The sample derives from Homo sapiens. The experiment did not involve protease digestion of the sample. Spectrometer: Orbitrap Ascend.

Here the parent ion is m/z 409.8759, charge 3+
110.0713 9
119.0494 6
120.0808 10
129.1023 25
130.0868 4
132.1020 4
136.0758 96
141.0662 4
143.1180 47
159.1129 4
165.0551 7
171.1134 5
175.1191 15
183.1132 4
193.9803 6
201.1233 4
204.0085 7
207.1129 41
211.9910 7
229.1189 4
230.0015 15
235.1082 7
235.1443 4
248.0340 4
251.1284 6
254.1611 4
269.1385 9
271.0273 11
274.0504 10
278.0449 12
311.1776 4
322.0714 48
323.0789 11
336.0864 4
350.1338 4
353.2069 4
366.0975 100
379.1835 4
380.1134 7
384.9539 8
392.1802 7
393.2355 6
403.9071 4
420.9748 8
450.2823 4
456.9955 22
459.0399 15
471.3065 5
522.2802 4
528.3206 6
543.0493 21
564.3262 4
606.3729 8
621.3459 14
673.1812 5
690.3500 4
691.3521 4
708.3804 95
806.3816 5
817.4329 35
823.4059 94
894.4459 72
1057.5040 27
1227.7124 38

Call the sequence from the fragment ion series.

Precursor m/z 409.8759, charge 3+, neutral mass 1226.606 Da.

Take water plus a proton (19.018) as the start and read the y series from the C-terminus:
y1 175.1191: +156.1013 = R
y3 450.2823: +275.1632 = possibly F + K (order not shown)
y4 564.3262: +114.0439 = N
y5 621.3459: +57.0197 = G
y6 708.3804: +87.0345 = S
y7 823.4059: +115.0255 = D
y8 894.4459: +71.0400 = A
y9 1057.5040: +163.0581 = Y
From: last y ion; to: whole peptide (MH+); difference: 170.11 = possibly A + V, or G + L/I (order not shown)

What the steps support is (170.11 Da)YADSGN(275.1632 Da)R; they leave the rest open.

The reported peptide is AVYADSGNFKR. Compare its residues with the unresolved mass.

The gap of 170.11 is AV, calculated 170.106.
The gap of 275.1632 is FK, calculated 275.163.
Calculated mass 1226.604 Da; observed 1226.606 Da.

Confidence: 0.99
Explained peaks:
imm(F) 120.08
imm(Y) 136.08
a2 143.12
b2 171.11
y1 175.12
int. YA-28 207.11
int. YA 235.11
y5^2 311.18
int. YAD 350.13
y3 450.28
y4 564.33
y5 621.35
y6-17 691.35
y6 708.38
y7-17 806.38
y7 823.41
y8 894.45
y9 1057.50